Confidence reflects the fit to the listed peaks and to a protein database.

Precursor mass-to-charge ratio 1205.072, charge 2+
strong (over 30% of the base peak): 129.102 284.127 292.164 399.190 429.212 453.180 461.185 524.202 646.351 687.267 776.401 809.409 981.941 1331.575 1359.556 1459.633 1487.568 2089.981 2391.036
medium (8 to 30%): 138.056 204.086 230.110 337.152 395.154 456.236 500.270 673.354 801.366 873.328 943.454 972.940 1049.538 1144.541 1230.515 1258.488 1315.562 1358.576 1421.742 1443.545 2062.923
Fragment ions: {"524.202": "b_5", "981.941": "b_16++", "646.351": "y_6", "1359.556": "b_11", "292.164": "int(YK)", "1459.633": "a_12", "399.190": "int(AQAQ)", "1487.568": "b_12", "687.267": "b_6", "429.212": "y_4-H2O", "809.409": "y_7", "284.127": "int(EGP)", "972.940": "b_16-H2O++", "1421.742": "y_12", "1230.515": "a_10", "395.154": "b_4", "943.454": "y_15++", "873.328": "b_7", "1258.488": "b_10", "230.110": "y_2-H2O"}
Proposed sequence: (-17.03)-QEGPEYWDRNTQIYKAQAQT (99%)
Chemical formula: C106H153N29O36
Explained intensity: 56%
Backbone bonds with an ion: 11 of 19
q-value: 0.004
Protein match: HLA class I histocompatibility antigen, B alpha chain (HLA-B, P01889)
Protein's organism: Homo sapiens
Observed mass: 2408.129 Da

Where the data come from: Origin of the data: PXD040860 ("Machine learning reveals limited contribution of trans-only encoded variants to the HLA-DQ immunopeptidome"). The sample was obtained from Homo sapiens. Sample conditions: run type: fraction series; strain: IHW09013; material: HLA-homozygous B lymphoblastoid cells; medium: RPMI with 15% fetal bovine serum and sodium pyruvate; extract: HLA-DQ-bound peptides (SPVL3 antibody affinity eluate); fraction: RP-HPLC fraction 21. No protease digestion was performed before the peptides were measured. Spectra were acquired on TripleTOF 5600.